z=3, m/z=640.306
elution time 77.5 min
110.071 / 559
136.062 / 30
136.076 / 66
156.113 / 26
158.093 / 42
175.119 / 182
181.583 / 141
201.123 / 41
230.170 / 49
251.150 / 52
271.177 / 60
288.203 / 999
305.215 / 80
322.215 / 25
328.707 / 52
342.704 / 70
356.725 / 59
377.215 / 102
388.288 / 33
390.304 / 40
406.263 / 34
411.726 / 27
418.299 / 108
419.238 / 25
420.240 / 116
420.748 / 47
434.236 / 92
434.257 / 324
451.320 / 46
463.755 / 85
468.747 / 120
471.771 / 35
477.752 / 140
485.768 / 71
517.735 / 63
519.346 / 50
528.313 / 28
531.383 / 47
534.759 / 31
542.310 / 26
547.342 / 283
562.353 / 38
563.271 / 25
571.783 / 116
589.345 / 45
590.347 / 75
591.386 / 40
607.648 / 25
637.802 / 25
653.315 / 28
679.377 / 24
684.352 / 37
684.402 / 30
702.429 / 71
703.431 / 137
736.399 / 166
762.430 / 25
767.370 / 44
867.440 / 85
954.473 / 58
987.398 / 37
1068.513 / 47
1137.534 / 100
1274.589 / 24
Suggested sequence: [TMTpro]-ELHS[Phospho]NSMGYIDIR - 99%
Formula: C73[13C]7H129N20[15N]2O28PS; Calculated mass: 1917.8981 Da; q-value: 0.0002; Organism: Plasmodium falciparum
Identified fragments:
110.071 / 559 <immonium H>
136.062 / 30 <?>
136.076 / 66 <immonium Y>
156.113 / 26 <?>
158.093 / 42 <y1-NH3>
175.119 / 182 <y1>
181.583 / 141 <?>
201.123 / 41 <?>
230.170 / 49 <?>
251.150 / 52 <int LH>
271.177 / 60 <y2-NH3>
288.203 / 999 <y2>
305.215 / 80 <intact tag>
322.215 / 25 <?>
328.707 / 52 <?>
342.704 / 70 <b3 2+>
356.725 / 59 <?>
377.215 / 102 <b4-H3PO4 2+>
388.288 / 33 <?>
390.304 / 40 <?>
406.263 / 34 <a1>
411.726 / 27 <?>
418.299 / 108 <?>
419.238 / 25 <?>
420.240 / 116 <?>
420.748 / 47 <?>
434.236 / 92 <b5-H3PO4 2+>
434.257 / 324 <b1>
451.320 / 46 <?>
463.755 / 85 <?>
468.747 / 120 <?>
471.771 / 35 <?>
477.752 / 140 <b6-H3PO4 2+>
485.768 / 71 <?>
517.735 / 63 <b6-H2O 2+>
519.346 / 50 <a2>
528.313 / 28 <?>
531.383 / 47 <?>
534.759 / 31 <y9 2+>
542.310 / 26 <?>
547.342 / 283 <b2>
562.353 / 38 <?>
563.271 / 25 <?>
571.783 / 116 <b8-H3PO4 2+>
589.345 / 45 <?>
590.347 / 75 <?>
591.386 / 40 <?>
607.648 / 25 <parent-H3PO4 3+>
637.802 / 25 <y11-H3PO4 2+>
653.315 / 28 <b9-H3PO4 2+>
679.377 / 24 <y5>
684.352 / 37 <?>
684.402 / 30 <b3>
702.429 / 71 <?>
703.431 / 137 <?>
736.399 / 166 <y6>
762.430 / 25 <?>
767.370 / 44 <b11-H3PO4 2+>
867.440 / 85 <y7>
954.473 / 58 <y8>
987.398 / 37 <?>
1068.513 / 47 <y9>
1137.534 / 100 <y10-H3PO4>
1274.589 / 24 <y11-H3PO4>

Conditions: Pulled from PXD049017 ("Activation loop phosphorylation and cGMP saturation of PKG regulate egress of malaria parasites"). The specimen is from Plasmodium falciparum 3D7. The sample: strain: 3D7; material: schizonts; treatment: compound 2 for 2 h then washout for 15 min; extract: phosphopeptides (SMOAC TiO2 and Fe-NTA), high pH reversed-phase fraction; tmt mix: PKG-GFP control, pkg T695A and pkg T695E lines (rapamycin treated), 3 biological x 2 technical replicates; fraction: 4. Digestion protease: trypsin. Measured on Orbitrap Eclipse (HCD).